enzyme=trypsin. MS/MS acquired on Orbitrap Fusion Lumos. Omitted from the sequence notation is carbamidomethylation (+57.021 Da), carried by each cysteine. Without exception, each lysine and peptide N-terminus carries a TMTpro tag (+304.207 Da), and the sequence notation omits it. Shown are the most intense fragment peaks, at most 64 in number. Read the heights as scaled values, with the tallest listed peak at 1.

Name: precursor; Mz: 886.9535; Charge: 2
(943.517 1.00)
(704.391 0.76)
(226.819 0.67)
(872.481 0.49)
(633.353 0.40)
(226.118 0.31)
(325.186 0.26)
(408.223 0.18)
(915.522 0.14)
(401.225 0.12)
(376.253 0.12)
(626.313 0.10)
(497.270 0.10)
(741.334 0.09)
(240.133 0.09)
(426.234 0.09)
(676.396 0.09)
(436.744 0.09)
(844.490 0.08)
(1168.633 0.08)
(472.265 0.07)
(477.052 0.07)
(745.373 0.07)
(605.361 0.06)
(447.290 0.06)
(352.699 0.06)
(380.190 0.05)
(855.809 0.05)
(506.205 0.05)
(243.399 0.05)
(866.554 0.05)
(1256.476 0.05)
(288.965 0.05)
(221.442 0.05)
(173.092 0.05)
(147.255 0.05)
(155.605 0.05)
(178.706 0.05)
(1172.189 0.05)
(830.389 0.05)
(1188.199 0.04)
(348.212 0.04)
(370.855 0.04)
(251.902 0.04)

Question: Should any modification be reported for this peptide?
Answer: No modification to report.

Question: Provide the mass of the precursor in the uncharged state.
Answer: By the relation M = (m/z − 1.00728) × 2, M is 1771.892 Da.

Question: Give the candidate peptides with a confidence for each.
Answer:
1. AAGEAPAAPQVTAEDA	99%

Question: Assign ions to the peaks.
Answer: 506.205 = y5, 830.389 = y8, 376.253 = b1, 447.290 = b2, 633.353 = b4, 704.391 = b5, 872.481 = b7, 943.517 = b8, 1168.633 = b10, 605.361 = a4, 676.396 = a5, 844.490 = a7, 915.522 = a8, 173.092 = internal TA, 226.118 = internal PQ, 240.133 = internal APA, 325.186 = internal PQV, 426.234 = internal PQVT, 497.270 = internal PQVTA, 626.313 = internal PQVTAE

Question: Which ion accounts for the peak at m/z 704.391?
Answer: m/z 704.391 is assigned as b5, that is, the first 5 residues (AAGEA), charge 1+.

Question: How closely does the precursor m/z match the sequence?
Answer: Calc. m/z 886.9529, error +0.6 ppm.

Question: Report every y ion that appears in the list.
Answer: y5 and y8.